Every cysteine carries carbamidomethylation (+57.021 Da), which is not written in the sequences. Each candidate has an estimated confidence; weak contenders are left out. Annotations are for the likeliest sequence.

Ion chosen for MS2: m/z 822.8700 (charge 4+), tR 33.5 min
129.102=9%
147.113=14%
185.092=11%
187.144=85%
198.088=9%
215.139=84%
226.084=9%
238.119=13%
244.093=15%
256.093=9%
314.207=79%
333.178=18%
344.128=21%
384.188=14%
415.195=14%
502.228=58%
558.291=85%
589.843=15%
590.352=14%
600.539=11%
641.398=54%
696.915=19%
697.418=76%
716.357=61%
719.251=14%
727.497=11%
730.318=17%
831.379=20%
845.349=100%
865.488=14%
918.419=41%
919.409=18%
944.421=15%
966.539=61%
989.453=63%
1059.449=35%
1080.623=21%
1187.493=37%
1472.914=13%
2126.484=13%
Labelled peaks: 147.113 = y1 | 333.178 = y3 | 558.291 = y5 | 716.357 = y7 | 831.379 = y8 | 918.419 = y9 | 989.453 = y10 | 415.195 = b3 | 502.228 = b4 | 730.318 = b6 | 845.349 = b7 | 944.421 = b8 | 1059.449 = b9 | 1187.493 = b10 | 129.102 = y1-H2O | 185.092 = int(SP) | 244.093 = int(DQ) | 344.128 = int(PMD) | 384.188 = int(PSAQ)
Putative IDs:
#1 REESPMDVDQPSPSAQDTQSIASDGTPQGEK at M+1 (0.80)
#2 REESPMDVDQPSPSAQDTQ(+0.98)SIASDGTPQGEK (0.05)
#3 REESPMDVDQPSPSAQ(+0.98)DTQSIASDGTPQGEK (0.05)

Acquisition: Derived from Homo sapiens. Peptides were produced with trypsin as the protease. Fragmentation = HCD.